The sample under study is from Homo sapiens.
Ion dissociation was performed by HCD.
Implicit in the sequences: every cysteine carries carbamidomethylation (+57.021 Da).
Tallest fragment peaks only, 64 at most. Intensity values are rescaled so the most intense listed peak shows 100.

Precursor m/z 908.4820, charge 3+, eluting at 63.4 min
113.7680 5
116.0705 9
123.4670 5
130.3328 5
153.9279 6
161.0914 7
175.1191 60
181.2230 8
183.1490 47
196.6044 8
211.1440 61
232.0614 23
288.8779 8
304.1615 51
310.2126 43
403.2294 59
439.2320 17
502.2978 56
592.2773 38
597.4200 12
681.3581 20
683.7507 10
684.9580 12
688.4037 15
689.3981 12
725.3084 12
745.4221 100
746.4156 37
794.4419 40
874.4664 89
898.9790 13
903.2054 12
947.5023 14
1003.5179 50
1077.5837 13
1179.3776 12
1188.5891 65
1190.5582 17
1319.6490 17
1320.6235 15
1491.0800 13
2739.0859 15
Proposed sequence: STPGANVLELLPIVMGQEEGSVVVER
Est. probability: 90%
Modifications: none
Elemental formula: C118H199N31O40S
Theoretical neutral mass: 2722.4211 Da
Error: +1.1 ppm
Backbone bonds with an ion: 10 of 25
Protein match: Syntabulin (SYBU, Q9NX95)
Protein positions: 461-486
Organism: Homo sapiens
Order not fixed by the main ion series: S1-V14, G16-Q17, S21-V22
Matched peaks: a2 (161.0914); y1 (175.1191); internal LP-CO (183.1490); internal LP (211.1440); y2 (304.1615); internal PIV (310.2126); y3 (403.2294); internal PGANV (439.2320); y4 (502.2978); y6 (688.4037); y7 (745.4221); y8 (874.4664); y9 (1003.5179); b11-H2O (1077.5837); y11 (1188.5891); y12 (1319.6490)